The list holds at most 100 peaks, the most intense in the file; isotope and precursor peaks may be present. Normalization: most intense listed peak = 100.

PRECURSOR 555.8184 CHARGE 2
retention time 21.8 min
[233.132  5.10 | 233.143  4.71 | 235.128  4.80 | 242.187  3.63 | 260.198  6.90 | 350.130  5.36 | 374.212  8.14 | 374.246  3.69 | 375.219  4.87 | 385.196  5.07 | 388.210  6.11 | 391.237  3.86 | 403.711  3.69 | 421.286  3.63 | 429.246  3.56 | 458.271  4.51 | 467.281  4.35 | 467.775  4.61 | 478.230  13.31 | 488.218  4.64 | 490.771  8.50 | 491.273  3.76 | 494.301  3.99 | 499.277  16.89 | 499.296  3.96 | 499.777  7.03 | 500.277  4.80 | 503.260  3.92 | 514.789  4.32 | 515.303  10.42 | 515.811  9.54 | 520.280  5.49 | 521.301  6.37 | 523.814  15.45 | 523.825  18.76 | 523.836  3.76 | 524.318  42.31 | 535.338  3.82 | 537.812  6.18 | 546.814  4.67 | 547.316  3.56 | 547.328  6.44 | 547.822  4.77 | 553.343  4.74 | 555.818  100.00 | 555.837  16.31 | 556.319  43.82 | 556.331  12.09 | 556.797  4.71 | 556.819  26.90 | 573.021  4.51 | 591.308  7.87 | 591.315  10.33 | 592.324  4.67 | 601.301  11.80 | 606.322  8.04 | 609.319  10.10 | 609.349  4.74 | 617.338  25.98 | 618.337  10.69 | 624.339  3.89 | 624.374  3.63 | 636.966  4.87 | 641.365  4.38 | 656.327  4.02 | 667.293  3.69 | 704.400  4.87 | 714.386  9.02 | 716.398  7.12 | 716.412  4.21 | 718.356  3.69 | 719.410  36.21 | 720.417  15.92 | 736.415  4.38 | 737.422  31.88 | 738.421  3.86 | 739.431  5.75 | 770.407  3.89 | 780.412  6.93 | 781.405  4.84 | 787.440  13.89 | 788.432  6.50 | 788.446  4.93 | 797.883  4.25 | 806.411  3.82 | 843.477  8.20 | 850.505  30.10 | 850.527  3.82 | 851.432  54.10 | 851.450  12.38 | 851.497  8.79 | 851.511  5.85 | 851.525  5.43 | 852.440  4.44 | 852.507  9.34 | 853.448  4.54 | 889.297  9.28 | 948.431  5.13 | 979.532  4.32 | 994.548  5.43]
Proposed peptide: M(ox)ILKDYAKL [0.99]
Precursor error: +6.1 ppm
Intensity explained: 52%
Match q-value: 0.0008
Species: Mus musculus
Neutral mass: 1109.622 Da
Explained peaks:
a2	233.13
y2-H2O	242.19
y2	260.20
b3	374.21
KDYA internal	478.23
y4	494.30
LKDY internal	520.28
p-CH4SO²⁺	523.81
p-H2O²⁺	546.81
p-H2O²⁺ 13C	547.32
p-H2O²⁺ 13C2	547.82
p²⁺	555.82
p²⁺ 13C	556.32
p²⁺ 13C2	556.82
y5-H2O	591.32
y5-H2O 13C	592.32
y5	609.32
b5	617.34
b5 13C	618.34
b6-CH4SO	716.40
y6-H2O	719.41
y6-H2O 13C	720.42
y6	737.42
y6 13C	738.42
b7-CH4SO	787.44
b7-CH4SO 13C	788.45
y7	850.51
b7	851.43
b8	979.53

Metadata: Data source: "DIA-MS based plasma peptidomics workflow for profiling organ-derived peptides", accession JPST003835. Sample from Mus musculus. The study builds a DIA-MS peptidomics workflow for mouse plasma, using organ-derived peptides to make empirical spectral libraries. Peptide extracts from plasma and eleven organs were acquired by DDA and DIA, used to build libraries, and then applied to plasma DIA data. Conditions of this sample: material: liver; extract: endogenous peptide extract. No protease step here; the peptides were measured undigested. Spectra were acquired on timsTOF HT.